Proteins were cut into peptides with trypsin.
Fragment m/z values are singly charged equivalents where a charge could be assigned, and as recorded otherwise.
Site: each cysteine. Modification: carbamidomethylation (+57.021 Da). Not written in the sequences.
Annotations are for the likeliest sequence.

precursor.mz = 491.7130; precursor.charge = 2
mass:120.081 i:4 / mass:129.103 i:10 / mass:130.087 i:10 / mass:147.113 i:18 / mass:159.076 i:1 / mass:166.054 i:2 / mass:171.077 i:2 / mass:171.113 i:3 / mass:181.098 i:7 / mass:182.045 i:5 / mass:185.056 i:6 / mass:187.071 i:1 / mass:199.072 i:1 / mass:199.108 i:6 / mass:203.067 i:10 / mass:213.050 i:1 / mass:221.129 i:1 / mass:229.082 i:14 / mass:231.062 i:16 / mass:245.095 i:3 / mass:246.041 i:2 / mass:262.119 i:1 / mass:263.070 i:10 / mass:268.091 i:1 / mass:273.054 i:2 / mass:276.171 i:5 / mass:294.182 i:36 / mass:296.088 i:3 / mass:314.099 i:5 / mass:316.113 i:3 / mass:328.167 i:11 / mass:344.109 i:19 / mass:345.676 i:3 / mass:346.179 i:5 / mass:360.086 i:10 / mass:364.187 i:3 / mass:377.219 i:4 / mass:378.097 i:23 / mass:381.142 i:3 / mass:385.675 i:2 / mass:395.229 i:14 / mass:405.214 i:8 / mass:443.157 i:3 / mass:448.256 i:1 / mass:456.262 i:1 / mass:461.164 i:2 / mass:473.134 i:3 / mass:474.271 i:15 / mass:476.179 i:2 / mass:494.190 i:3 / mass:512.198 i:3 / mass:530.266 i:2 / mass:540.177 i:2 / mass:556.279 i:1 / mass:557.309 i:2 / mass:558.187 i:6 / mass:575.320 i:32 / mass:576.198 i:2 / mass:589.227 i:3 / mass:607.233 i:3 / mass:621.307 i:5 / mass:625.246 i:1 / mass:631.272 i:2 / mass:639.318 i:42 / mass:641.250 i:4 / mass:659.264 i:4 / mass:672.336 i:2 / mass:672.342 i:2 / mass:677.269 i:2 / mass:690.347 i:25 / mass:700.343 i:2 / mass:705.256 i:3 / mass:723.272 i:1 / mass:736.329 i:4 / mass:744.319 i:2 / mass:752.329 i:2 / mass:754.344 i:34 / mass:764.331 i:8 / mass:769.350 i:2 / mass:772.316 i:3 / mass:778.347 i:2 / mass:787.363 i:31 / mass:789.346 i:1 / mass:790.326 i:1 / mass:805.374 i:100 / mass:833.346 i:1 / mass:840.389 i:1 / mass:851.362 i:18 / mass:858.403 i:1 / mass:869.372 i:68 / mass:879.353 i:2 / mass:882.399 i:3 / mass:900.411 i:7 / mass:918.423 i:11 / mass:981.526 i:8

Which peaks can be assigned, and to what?
y1 (147.113) | y2 (294.182) | y3 (395.229) | y5 (639.318) | y6 (754.344) | y7 (869.372) | b2 (229.082) | b3 (344.109) | y1-H2O (129.103) | y1-NH3 (130.087) | y2-H2O (276.171) | y3-H2O (377.219) | y4-H2O (474.271) | y5-CH4SO (575.320) | y5-H2O (621.307) | y6-CH4SO (690.347) | y6-H2O (736.329) | y7-CH4SO (805.374) | y7-H2O (851.362) | b4-H2O (473.134) | b6-CH4SO (625.246) | b7-CH4SO (772.316) | a3 (316.113) | int(PTF-H2O) (328.167) | int(PTF) (346.179) | int(DDM(+15.99)) (378.097) | imm. F (120.081)

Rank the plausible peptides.
(+42.01)-ADDM(+15.99)PTFK - 99%

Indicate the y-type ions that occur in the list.
y1, y2, y3, y5, y6 and y7.

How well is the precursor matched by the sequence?
Against the calculated m/z of 491.7130, the error is +0.1 ppm.

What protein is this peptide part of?
GTP-binding nuclear protein (RAN, A0A0S2MU10, Spodoptera frugiperda), residues 2 to 9.

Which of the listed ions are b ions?
b2 and b3.